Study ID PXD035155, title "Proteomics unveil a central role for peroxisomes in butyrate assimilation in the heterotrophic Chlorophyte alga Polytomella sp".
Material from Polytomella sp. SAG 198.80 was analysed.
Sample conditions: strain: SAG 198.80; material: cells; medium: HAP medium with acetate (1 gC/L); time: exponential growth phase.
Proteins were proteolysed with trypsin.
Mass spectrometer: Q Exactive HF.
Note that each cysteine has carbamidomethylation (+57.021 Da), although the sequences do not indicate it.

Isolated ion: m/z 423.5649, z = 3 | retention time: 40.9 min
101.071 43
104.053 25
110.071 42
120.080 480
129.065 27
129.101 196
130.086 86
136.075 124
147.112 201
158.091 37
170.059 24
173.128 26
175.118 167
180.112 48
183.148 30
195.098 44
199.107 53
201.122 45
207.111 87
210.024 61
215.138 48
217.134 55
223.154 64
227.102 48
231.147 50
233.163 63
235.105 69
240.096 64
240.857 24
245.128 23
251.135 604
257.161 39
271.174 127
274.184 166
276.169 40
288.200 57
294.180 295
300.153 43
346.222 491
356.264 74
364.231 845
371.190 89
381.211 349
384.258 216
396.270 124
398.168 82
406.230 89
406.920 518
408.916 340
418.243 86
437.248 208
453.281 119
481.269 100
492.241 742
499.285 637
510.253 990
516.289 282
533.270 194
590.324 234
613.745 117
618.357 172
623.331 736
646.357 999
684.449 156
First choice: KAALDFLESFK [99%]
Modified residues: none | Elemental formula: C60H93N13O17 | Calculated monoisotopic mass: 1267.6812 Da | Precursor error: -6.6 ppm | Intensity explained: 53% | Backbone bonds with an ion: 8 of 10 | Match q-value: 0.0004 | Residues whose order the peaks leave open: K1-A3
Annotated peaks: 646.357 [b6], 510.253 [y4], 492.241 [y4-H2O], 623.331 [y5], 499.285 [b5], 120.080 [imm F], 381.211 [y3], 294.180 [y2], 384.258 [b4], 147.112 [y1], 129.101 [y1-H2O], 618.357 [a6], 271.174 [b3], 481.269 [b5-H2O], 371.190 [internal AALD], 207.111 [internal SF-CO], 130.086 [y1-NH3], 356.264 [a4], 235.105 [internal SF], 300.153 [internal ALD], 276.169 [y2-H2O]